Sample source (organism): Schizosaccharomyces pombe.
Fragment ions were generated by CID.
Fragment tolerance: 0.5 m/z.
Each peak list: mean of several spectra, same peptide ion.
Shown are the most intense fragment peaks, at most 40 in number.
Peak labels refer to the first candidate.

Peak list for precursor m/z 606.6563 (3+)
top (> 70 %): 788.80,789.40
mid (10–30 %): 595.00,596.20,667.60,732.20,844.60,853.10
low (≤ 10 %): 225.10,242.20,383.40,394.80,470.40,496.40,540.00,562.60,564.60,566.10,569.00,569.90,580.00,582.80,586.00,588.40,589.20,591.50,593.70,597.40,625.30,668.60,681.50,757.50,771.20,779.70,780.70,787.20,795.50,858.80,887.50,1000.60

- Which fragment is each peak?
  y3 (383.40) | y4 (496.40) | y5 (625.30) | y6(2+) (394.80) | y7 (887.50) | y8 (1000.60) | y10(2+) (593.70) | y11(2+) (667.60) | y12(2+) (732.20) | y13(2+) (789.40) | y14(2+) (853.10) | b2 (242.20) | b2-NH3 (225.10) | b10-H2O(2+) (588.40)

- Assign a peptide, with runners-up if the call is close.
  IQNEFSVLVYEIHAR (confident)

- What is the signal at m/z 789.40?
  You are looking at y13(2+) at m/z 789.40, which corresponds to the last 13 residues (NEFSVLVYEIHAR), charge 2+.

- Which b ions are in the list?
  b2.

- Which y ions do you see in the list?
  y3, y4, y5, y6, y7, y8, y10, y11, y12, y13 and y14.

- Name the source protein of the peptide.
  THP3 homolog C2A9.11c (SPBC2A9.11c, Q1MTP1), residues 197 to 211.